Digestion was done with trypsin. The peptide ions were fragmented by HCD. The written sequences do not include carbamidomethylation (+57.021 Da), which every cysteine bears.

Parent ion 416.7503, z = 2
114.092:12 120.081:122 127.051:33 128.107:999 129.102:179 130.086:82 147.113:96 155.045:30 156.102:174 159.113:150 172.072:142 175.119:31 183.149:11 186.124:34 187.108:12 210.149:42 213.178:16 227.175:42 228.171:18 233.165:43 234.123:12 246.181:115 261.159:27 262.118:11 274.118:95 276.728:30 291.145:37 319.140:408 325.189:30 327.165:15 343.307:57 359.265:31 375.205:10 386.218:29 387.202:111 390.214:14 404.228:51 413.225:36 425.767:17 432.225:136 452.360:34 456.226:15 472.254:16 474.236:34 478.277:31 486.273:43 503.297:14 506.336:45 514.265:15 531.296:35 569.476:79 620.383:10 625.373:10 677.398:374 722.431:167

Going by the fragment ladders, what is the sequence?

The neutral mass of the precursor (m/z 416.7503, 2+) is 831.486 Da.

y ladder, starting at 19.018 for water plus a proton, read from the C-terminus:
y1 147.113: +128.095 = K
y2 246.181: +99.068 = V
y3 359.265: +113.084 = L/I
y4 506.336: +147.071 = F
y5 620.383: +114.047 = N
y6 677.398: +57.015 = G
The last y ion falls 155.10 short of MH+, which corresponds to L/I with the terminal +42.01

b series, read from the N-terminus, beginning at a proton (1.007):
b1 156.102: +155.095 = L/I with the terminal +42.01
b3 327.165: +171.063 = perhaps G + N (order unknown)
b4 474.236: +147.071 = F
The whole peptide (MH+ - H2O) lies 340.25 above the last b ion, matching residues left unassigned

The matched sequence, [+42.0106]-IGNFIVK, has a theoretical mass of 831.485 Da. The mass differences alone cannot distinguish L from I.

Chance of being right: 99%
Ions assigned:
immonium F: 120.081
a1+: 128.107
y1-H2O+: 129.102
y1-NH3+: 130.086
y1+: 147.113
b1+: 156.102
GN internal: 172.072
y2-H2O+: 228.171
FI-CO internal: 233.165
NF-CO internal: 234.123
y2+: 246.181
FI internal: 261.159
NF internal: 262.118
GNF internal: 319.140
b3+: 327.165
y3+: 359.265
NFI internal: 375.205
GNFI internal: 432.225
b4-H2O+: 456.226
b4+: 474.236
y4+: 506.336
y5+: 620.383
y6+: 677.398